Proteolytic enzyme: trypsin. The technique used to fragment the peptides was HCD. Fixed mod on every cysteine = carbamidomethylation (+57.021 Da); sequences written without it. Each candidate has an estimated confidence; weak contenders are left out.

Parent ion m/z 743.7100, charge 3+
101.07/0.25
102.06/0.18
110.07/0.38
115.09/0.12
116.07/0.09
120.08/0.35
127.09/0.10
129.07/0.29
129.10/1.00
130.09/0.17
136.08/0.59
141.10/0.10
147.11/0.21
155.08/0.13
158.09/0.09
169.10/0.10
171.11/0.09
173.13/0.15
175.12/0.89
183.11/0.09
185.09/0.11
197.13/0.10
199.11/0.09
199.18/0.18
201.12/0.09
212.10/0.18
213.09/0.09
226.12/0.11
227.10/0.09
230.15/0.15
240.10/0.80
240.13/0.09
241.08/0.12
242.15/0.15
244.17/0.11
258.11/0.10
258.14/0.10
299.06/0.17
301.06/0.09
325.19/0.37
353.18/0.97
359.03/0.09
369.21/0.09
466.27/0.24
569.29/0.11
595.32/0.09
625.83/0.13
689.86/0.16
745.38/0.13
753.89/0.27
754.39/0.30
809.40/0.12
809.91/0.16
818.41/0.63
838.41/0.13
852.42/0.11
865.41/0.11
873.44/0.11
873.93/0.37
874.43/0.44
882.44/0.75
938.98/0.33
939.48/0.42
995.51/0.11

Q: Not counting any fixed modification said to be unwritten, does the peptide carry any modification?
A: Yes, specifically cyclisation to pyroglutamate on the N-terminus.

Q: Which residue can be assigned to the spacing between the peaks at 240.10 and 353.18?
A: Subtraction gives 113.08, which matches the residue mass of leucine or isoleucine (L/I) (113.08).

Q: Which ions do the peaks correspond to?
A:
y1 +R 175.12
y4 +EYK 595.32
y6 +QE 852.42
y8^2 +RE 569.29
y9^2 +L 625.83
y10^2 +Q 689.86
y11^2 +Q 753.89
y12^2 +E 818.41
y14^2 +LQ 938.98
b2 +[-17.0265]-QQ 240.10
b3 +L 353.18
b14^2 882.44
y1-17 158.09
y11-17^2 745.38
b13-17^2 809.40
b14-17^2 873.93
a2 212.10
a3 325.19
int(QL) 242.15
immonium Q 101.07
immonium E 102.06
immonium Y 136.08
y11^2 iso1 754.39
b13-17^2 iso1 809.91
b14-17^2 iso1 874.43
y14^2 iso1 939.48

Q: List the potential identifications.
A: [-17.0265]-QQLLQEQQLREQEEYKR, probability 90%

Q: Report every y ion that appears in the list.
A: y1, y4, y6, y8, y9, y10, y11, y12 and y14.

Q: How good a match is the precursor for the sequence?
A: Error in ppm: -4.7 (calculated m/z 743.7135).

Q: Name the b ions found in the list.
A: b2, b3 and b14.